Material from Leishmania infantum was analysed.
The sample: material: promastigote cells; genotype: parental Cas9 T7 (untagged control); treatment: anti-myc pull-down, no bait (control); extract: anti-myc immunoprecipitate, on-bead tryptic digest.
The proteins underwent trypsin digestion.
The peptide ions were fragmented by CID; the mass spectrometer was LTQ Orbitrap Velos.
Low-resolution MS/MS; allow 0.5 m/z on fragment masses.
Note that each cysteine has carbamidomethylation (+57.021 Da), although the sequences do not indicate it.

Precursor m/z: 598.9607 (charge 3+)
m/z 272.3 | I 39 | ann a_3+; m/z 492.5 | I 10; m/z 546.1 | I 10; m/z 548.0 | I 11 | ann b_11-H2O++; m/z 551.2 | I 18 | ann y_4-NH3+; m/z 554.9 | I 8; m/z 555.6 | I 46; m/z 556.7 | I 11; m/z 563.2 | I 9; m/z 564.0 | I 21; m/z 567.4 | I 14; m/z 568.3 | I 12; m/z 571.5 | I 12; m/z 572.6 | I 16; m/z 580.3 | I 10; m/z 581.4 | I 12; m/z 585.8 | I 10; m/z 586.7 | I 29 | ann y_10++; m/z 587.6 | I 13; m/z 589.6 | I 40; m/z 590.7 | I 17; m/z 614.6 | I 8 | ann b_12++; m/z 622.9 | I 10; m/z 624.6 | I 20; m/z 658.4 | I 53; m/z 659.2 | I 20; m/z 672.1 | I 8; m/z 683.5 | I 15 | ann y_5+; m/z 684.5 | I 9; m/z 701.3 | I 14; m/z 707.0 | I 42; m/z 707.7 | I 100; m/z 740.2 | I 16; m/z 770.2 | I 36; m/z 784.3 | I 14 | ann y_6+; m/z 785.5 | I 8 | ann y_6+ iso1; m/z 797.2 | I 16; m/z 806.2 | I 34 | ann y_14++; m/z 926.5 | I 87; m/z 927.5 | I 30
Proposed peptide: LADSVHSTSLTDMVYR
ID confidence: fairly high
Next best: none close
Elemental formula: C76H123N21O27S | Calculated monoisotopic mass: 1793.8618 Da | Share of listed intensity explained: 19% | Bond coverage: 5 of 15 | Precursor neutral mass: 1793.860 Da | Order taken from the database: L1-A2, D3-H6, S7-L10, M13-R16